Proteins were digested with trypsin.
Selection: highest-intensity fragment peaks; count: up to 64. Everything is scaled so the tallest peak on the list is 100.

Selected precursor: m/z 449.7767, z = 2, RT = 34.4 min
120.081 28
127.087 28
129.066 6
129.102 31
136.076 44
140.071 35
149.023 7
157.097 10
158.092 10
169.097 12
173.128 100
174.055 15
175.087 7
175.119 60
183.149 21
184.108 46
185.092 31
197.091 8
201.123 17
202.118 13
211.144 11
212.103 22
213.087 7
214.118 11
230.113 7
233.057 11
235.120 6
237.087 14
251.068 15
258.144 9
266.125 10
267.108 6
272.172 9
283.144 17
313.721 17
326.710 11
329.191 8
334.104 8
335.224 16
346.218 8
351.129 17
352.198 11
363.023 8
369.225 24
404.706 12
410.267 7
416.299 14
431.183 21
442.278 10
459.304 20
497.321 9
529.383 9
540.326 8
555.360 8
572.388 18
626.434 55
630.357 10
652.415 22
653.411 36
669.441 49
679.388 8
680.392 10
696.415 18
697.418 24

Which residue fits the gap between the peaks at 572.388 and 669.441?
It works out to 97.053, which fits proline (P) (residue mass 97.053).

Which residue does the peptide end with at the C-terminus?
Arginine (R).

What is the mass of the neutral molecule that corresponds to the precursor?
The m/z less the proton mass (1.00728), all multiplied by 2, is 897.539 Da.

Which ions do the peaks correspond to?
y1 175.119; y5 669.441; b2-18 212.103; y5-17 652.415; y3 459.304; y4 572.388; y5^2+ 335.224; a2 202.118; y5-17^2+ 326.710; y3-17 442.278; y1-17 158.092; y2-17 329.191; y2 346.218; y4-17 555.360; b2-17 213.087; b2 230.113

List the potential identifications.
1) QTPLLK[+43.0058]R (high)